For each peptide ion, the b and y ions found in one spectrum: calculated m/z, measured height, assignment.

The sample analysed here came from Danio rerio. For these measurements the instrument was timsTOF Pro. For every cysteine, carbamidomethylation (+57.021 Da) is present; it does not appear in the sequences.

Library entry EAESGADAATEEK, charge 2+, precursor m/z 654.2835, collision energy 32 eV
330.130;458 [b3] 405.198;435 [y3] 417.162;494 [b4] 474.183;165 [b5] 506.246;705 [y4] 545.220;658 [b6] 577.283;564 [y5] 648.320;776 [y6] 660.247;458 [b7] 731.284;470 [b8]
763.347;259 [y7] 802.321;306 [b9] 834.384;658 [y8] 891.405;999 [y9] 978.437;646 [y10] 1032.412;458 [b11] 1107.480;129 [y11]

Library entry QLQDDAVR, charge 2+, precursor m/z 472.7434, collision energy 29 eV
274.187;506 [y2] 345.224;592 [y3] 460.251;801 [y4] 575.278;839 [y5] 703.337;999 [y6] 816.421;395 [y7]

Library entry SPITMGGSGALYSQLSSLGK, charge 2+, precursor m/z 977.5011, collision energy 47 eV
204.134;256 [y2] 298.176;999 [b3] 317.218;790 [y3] 399.224;755 [b4] 404.250;523 [y4] 491.282;372 [y5] 530.264;314 [b5] 587.286;116 [b6] 604.366;372 [y6] 644.307;546 [b7]
731.339;639 [b8] 732.425;349 [y7] 788.361;372 [b9] 819.457;546 [y8] 859.398;267 [b10] 972.482;325 [b11] 982.520;290 [y9] 1095.604;314 [y10] 1135.545;105 [b12] 1166.642;105 [y11]
1223.663;116 [y12] 1310.695;349 [y13] 1367.717;232 [y14] 1424.738;256 [y15] 1656.826;279 [y17]

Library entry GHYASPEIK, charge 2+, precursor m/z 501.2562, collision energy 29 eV
195.088;172 [b2] 260.197;151 [y2] 358.151;518 [b3] 389.239;259 [y3] 429.188;259 [b4] 486.292;999 [y4] 516.220;568 [b5] 573.324;402 [y5] 644.361;208 [y6] 742.315;187 [b7]
807.425;172 [y7] 855.400;316 [b8]

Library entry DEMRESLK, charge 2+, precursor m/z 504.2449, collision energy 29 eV
245.077;370 [b2] 347.229;311 [y3] 376.117;207 [b3] 476.271;96 [y4] 532.218;252 [b4] 632.373;548 [y5] 661.261;599 [b5] 748.293;999 [b6] 763.413;533 [y6] 861.377;940 [b7]
892.456;163 [y7]

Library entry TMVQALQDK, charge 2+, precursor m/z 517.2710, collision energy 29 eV
233.095;271 [b2] 262.140;297 [y2] 332.164;149 [b3] 390.198;461 [y3] 460.222;179 [b4] 503.282;651 [y4] 531.260;51 [b5] 574.320;738 [y5] 644.344;46 [b6] 702.378;999 [y6]
801.446;610 [y7] 932.487;113 [y8]

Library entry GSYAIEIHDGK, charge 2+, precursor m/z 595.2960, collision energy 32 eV
308.124;383 [b3] 319.161;106 [y3] 379.161;677 [b4] 456.220;716 [y4] 492.245;345 [b5] 569.304;899 [y5] 621.288;142 [b6] 698.347;999 [y6] 734.372;74 [b7] 811.431;957 [y7]
871.431;29 [b8] 882.468;716 [y8] 986.458;35 [b9] 1045.531;164 [y9]

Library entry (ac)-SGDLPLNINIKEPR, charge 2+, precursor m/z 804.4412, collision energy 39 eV
272.172;974 [y2] 302.098;708 [b3] 401.214;670 [y3] 415.182;999 [b4] 512.235;519 [b5] 529.309;632 [y4] 625.319;645 [b6] 642.393;582 [y5] 739.362;341 [b7] 756.436;493 [y6]
852.446;531 [b8] 869.520;240 [y7] 966.489;405 [b9] 983.563;822 [y8] 1079.573;114 [b10] 1096.647;569 [y9] 1193.700;632 [y10] 1336.711;139 [b12]

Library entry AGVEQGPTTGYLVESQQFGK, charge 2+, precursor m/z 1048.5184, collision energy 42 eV
351.203;661 [y3] 357.177;297 [b4] 479.261;823 [y4] 485.235;500 [b5] 542.257;959 [b6] 607.320;122 [y5] 639.310;122 [b7] 694.352;918 [y6] 740.357;999 [b8] 823.394;324 [y7]
841.405;391 [b9] 898.427;283 [b10] 922.463;257 [y8] 1035.547;459 [y9] 1061.490;135 [b11] 1174.574;135 [b12] 1255.632;351 [y11] 1273.642;122 [b13] 1356.679;351 [y12] 1554.780;243 [y14]
1611.801;122 [y15]

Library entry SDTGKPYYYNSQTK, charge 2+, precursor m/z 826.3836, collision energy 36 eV
304.114;820 [b3] 361.135;945 [b4] 376.219;945 [y3] 463.251;999 [y4] 489.230;767 [b5] 577.294;392 [y5] 586.283;464 [b6] 740.357;767 [y6] 749.346;214 [b7] 912.410;178 [b8]
1066.484;339 [y8] 1163.537;999 [y9] 1189.516;178 [b10]